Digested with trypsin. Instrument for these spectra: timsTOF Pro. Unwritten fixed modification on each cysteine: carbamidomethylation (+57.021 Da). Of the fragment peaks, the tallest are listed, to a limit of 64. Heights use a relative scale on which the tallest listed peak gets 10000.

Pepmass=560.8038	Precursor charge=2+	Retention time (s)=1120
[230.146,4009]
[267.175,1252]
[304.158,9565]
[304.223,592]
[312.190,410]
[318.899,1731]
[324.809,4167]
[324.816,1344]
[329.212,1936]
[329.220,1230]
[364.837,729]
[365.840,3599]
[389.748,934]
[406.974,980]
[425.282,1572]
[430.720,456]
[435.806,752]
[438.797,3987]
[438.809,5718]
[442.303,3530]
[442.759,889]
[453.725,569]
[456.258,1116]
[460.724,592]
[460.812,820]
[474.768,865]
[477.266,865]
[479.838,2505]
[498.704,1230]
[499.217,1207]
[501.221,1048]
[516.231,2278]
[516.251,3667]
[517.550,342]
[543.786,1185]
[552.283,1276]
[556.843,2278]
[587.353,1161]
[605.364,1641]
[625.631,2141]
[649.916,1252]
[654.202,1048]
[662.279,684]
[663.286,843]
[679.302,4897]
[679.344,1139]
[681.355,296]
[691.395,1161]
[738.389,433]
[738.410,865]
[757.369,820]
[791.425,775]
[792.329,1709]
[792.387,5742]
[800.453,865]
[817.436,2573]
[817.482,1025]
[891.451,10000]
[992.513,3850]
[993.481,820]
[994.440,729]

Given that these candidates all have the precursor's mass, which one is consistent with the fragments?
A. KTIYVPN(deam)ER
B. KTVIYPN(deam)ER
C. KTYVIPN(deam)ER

B = KTVIYPN(deam)ER.

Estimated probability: 99%
Fragment matches: 304.16 y2 +ER, 516.25 y4 +PN(deam), 679.30 y5 +Y, 792.39 y6 +I, 891.45 y7 +V, 992.51 y8 +T, 230.15 b2 +KT, 329.22 b3 +V, 442.30 b4 +I, 605.36 b5 +Y, 817.44 b7 +PN(deam), 499.22 y4-NH3, 662.28 y5-NH3, 312.19 b3-NH3, 425.28 b4-NH3, 587.35 b5-H2O, 552.28 parent-NH3++, 477.27 internal TVIY